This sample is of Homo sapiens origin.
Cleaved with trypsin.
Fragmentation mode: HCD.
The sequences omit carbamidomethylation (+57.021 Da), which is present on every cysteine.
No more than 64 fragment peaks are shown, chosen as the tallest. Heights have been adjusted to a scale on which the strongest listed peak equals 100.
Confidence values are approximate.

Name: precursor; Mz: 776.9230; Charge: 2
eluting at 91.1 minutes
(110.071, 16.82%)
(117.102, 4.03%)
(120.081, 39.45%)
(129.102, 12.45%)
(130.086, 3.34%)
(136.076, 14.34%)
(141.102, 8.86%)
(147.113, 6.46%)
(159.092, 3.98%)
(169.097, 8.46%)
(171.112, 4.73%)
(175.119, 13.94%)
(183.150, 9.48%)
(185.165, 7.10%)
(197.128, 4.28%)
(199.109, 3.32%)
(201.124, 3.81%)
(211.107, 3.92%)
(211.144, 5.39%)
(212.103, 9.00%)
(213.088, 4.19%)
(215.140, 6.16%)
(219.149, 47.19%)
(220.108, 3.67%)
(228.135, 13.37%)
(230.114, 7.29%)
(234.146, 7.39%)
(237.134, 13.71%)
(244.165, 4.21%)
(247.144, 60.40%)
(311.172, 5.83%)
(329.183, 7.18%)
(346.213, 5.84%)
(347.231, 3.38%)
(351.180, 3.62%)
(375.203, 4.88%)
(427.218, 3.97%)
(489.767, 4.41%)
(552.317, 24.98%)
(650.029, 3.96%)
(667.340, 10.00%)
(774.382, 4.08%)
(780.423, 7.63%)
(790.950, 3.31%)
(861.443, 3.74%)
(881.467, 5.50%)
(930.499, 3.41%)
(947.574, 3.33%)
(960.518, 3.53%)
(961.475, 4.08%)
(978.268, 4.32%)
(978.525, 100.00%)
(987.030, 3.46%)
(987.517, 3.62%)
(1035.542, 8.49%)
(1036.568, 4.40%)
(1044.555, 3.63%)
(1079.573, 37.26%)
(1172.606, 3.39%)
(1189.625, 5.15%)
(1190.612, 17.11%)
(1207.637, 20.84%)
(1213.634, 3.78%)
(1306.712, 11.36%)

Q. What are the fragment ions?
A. 120.081 immonium F; 136.076 immonium Y; 171.112 int. TP-28; 175.119 y_1; 197.128 int. TI-18; 199.109 int. TP; 212.103 int. QT-18; 215.140 int. TI; 219.149 a_2; 228.135 int. VQ; 230.114 int. QT; 247.144 b_2; 311.172 int. VQT-18; 329.183 int. VQT; 346.213 b_3; 375.203 int. FVQ; 427.218 int. PTIN[Deamidated]; 489.767 y_8^2; 552.317 y_4; 667.340 y_5; 780.423 y_6; 881.467 y_7; 960.518 y_8-18; 978.525 y_8; 1079.573 y_9; 1189.625 y_10-18; 1190.612 y_10-17; 1207.637 y_10; 1306.712 y_11

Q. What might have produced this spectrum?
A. VFVQTPTIN[Deamidated]YTLR
How sure: 99%

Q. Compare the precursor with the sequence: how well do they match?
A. Calculated m/z: 776.9221; error: +1.1 ppm.